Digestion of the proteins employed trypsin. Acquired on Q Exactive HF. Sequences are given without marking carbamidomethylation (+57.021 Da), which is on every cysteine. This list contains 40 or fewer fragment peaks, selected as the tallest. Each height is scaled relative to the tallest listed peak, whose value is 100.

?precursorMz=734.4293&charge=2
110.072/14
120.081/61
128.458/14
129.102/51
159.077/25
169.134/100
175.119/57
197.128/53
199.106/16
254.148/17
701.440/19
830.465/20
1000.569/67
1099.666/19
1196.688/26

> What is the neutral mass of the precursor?
By the relation M = (m/z − 1.00728) × 2, M is 1466.844 Da.

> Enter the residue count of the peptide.
15 residues.

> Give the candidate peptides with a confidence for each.
1. SALPVGLEATAIVAR [confident]

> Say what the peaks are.
159.077 b2, 169.134 internal PV-CO, 175.119 y1, 197.128 internal PV, 254.148 b3-H2O, 701.440 y7, 830.465 y8, 1000.569 y10, 1099.666 y11, 1196.688 y12

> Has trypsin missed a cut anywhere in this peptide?
The peptide contains none.

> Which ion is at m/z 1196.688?
You are looking at y12 at m/z 1196.688, which corresponds to the last 12 residues (PVGLEATAIVAR), charge 1+.

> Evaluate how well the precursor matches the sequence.
A theoretical m/z of 734.4301 puts the error at -1.1 ppm.